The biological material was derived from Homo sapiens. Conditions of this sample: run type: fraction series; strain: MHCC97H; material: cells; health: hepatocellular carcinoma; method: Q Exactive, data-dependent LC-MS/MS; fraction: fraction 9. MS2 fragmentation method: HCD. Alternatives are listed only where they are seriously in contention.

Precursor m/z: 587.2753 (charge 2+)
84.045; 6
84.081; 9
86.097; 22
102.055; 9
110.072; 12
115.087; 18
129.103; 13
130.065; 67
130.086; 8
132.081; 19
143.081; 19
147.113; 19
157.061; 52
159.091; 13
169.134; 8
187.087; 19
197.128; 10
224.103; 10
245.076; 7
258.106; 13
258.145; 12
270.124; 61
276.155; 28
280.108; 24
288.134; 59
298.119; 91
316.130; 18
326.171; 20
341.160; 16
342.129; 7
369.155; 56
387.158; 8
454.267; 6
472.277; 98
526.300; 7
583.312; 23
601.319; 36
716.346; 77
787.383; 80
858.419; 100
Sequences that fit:
1) EWAADEPVEK (high)
Mods: none | Theoretical neutral mass: 1172.5350 Da | Precursor error: +0.9 ppm | Explained intensity: 73% | Bonds covered: 7 of 9 | From protein: Aldehyde dehydrogenase, dimeric NADP-preferring (ALDH3A1, P30838) | Location: 80-89 | Taxon: Homo sapiens | Neutral mass: 1172.536 Da
Interpreted peaks: 147.113 is y1 | 276.155 is y2 | 472.277 is y4 | 601.319 is y5 | 716.346 is y6 | 787.383 is y7 | 858.419 is y8 | 316.130 is b2 | 129.103 is y1-H2O | 130.086 is y1-NH3 | 258.145 is y2-H2O | 454.267 is y4-H2O | 583.312 is y5-H2O | 298.119 is b2-H2O | 369.155 is b3-H2O | 102.055 is a1 | 288.134 is a2 | 115.087 is internal-AA-CO | 143.081 is internal-AA | 169.134 is internal-PV-CO | 197.128 is internal-PV | 245.076 is internal-DE | 258.106 is internal-AAD | 326.171 is internal-EPV | 342.129 is internal-DEP | 84.045 is E-H2O immonium | 84.081 is K-NH3 immonium | 159.091 is W immonium